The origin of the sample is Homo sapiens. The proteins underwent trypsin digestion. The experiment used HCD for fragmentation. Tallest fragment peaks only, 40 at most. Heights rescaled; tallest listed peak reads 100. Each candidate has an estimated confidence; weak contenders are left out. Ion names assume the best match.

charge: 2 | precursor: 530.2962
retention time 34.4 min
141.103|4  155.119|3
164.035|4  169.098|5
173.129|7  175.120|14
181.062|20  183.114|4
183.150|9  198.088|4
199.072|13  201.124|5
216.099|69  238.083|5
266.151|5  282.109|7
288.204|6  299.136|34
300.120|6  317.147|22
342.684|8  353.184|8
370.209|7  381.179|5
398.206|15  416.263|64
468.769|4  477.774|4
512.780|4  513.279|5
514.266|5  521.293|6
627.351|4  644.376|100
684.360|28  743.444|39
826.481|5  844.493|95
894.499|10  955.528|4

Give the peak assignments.
y5: 644.376
y7: 844.493
b2: 216.099
y3: 416.263
y6: 743.444
b3-H2O: 299.136
b3: 317.147
b4-H2O: 398.206
y1: 175.120
b2-NH3: 199.072
TV-CO internal: 173.129
precursor-H2O(2+): 521.293
y2: 288.204
b3-NH3: 300.120
y4-NH3: 514.266
TV internal: 201.124
y7-H2O: 826.481
y4-H2O: 513.279
y4(2+): 266.151
b2-H2O: 198.088
y8-NH3: 955.528
TV-H2O internal: 183.114
y5-NH3: 627.351
y8-H2O(2+): 477.774

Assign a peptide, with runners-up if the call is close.
SQTVLN[Deamidated]QLR, probability 0.90; SQTVLNQ[Deamidated]LR, probability 0.10

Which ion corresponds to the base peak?
m/z 644.376, ion y5, the last 5 residues (LNQLR), charge 1+.

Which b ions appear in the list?
b2 and b3.